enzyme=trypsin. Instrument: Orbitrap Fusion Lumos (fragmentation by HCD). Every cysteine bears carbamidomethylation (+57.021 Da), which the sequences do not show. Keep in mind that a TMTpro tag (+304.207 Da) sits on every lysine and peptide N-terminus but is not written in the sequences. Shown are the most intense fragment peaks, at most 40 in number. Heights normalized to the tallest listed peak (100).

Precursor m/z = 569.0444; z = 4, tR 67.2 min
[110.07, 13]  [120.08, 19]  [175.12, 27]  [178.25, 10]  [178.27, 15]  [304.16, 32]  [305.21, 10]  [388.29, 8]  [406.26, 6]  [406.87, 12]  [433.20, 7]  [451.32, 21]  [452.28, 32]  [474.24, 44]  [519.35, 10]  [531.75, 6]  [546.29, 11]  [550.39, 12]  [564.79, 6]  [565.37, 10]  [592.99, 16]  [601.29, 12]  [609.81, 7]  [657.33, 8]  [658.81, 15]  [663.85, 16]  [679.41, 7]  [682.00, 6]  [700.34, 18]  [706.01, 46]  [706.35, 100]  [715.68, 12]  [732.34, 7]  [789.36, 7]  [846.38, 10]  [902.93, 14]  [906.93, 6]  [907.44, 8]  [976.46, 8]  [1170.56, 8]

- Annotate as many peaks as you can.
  {"175.12": "y1", "304.16": "y2", "433.20": "y3", "546.29": "y4", "474.24": "y7 2+", "531.75": "y8 2+", "609.81": "y9 2+", "406.87": "y9 3+", "452.28": "b1", "565.37": "b2", "679.41": "b3", "663.85": "b8 2+", "657.33": "b13 3+", "700.34": "b14 3+", "601.29": "y9-NH3 2+", "658.81": "y10-NH3 2+", "732.34": "y11-NH3 2+", "789.36": "y12-NH3 2+", "846.38": "y13-NH3 2+", "902.93": "y14-NH3 2+", "564.79": "prec-NH3 4+", "120.08": "imm F", "305.21": "whole tag"}

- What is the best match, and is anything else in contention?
  1) FLNNFDRDMNRLEER [0.99]

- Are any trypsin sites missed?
  Cleavage did not occur after R7 and R11; the total is 2.